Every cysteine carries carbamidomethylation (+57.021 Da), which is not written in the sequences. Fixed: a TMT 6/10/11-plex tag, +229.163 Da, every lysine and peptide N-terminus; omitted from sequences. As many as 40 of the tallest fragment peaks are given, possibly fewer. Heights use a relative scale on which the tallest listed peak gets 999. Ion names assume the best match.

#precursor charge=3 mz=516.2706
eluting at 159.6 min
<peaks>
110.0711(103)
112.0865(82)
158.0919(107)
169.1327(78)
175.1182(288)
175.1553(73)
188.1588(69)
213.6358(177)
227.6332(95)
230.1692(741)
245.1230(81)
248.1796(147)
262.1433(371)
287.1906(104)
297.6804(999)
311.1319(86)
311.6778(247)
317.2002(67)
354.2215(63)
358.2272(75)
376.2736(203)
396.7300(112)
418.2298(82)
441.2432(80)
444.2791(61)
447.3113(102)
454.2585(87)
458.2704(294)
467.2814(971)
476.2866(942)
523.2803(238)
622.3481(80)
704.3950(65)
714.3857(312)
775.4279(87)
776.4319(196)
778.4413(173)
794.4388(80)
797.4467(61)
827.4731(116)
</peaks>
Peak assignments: y(1) 175.1182; y(4) 458.2704; y(7) 714.3857; y(8) 827.4731; b(1) 317.2002; b(2) 454.2585; b(2)++ 227.6332; b(3)++ 311.1319; y(1)-NH3 158.0919; y(2)-NH3 245.1230; y(4)-NH3 441.2432; b(3)-H3PO4 523.2803; b(3)-H3PO4++ 262.1433; b(4)-H3PO4 622.3481; b(4)-H3PO4++ 311.6778; b(6)-H3PO4++ 396.7300; imm. H 110.0711; imm. R-NH3 112.0865; cleaved tag 230.1692
Likeliest peptide: SHS[Phospho]VLGAQPVSR
Confidence: 99%
PTMs: phosphorylation on S3 | Chemical formula: C60[13C]4H109N19[15N]O22P | Share of listed intensity explained: 43% | Bonds covered: 7 of 11 | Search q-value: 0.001 | Source protein: Ion transport domain-containing protein (CHLRE_10g444850v5, A0A2K3DAR0) | Species: Chlamydomonas reinhardtii

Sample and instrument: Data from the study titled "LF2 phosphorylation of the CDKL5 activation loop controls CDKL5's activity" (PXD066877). This sample is of Chlamydomonas reinhardtii origin. Flagella proteins separated by SDS-PAGE, in-gel trypsin digestion, TMT 6-plex labelling, high-pH reversed-phase fractionation (8 fractions) or Fe-NTA phosphopeptide enrichment; nanoLC C18 on Q Exactive Plus or Orbitrap Fusion. Experimental condition: method: TMT 6-plex, Q Exactive Plus. The proteins had been digested by trypsin. Which fragmentation method? HCD.